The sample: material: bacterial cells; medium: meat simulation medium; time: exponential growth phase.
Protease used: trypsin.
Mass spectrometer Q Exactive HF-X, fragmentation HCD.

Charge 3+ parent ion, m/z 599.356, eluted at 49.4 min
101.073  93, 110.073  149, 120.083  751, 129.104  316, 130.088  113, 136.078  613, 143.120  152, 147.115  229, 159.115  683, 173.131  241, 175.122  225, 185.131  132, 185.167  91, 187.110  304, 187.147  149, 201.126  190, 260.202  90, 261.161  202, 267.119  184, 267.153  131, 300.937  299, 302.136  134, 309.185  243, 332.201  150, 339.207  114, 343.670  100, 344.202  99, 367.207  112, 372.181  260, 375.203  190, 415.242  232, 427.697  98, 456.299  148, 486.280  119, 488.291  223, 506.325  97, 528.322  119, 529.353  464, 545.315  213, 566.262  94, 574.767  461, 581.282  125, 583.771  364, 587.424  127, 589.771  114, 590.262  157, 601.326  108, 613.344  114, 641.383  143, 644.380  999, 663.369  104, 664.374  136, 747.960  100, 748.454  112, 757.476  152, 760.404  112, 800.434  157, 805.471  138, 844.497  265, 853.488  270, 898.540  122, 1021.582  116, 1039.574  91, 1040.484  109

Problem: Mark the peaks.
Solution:
129.104,y1-18
130.088,y1-17
147.115,y1
159.115,a2
187.110,b2
261.161,y3
302.136,b3
375.203,y4
488.291,y5
644.380,y7
747.960,y16(2+)
757.476,y8
805.471,y17(2+)
844.497,y9
853.488,b9
1021.582,b11-18
1039.574,b11

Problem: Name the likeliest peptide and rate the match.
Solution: SVDPIKGGVVSIGVINGGK (very strong, 99%)

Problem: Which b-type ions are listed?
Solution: b2, b3, b9 and b11.

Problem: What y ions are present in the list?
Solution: y1, y3, y4, y5, y7, y8, y9, y16 and y17.

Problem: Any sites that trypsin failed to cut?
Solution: The chain stayed uncut after K6, which makes 1.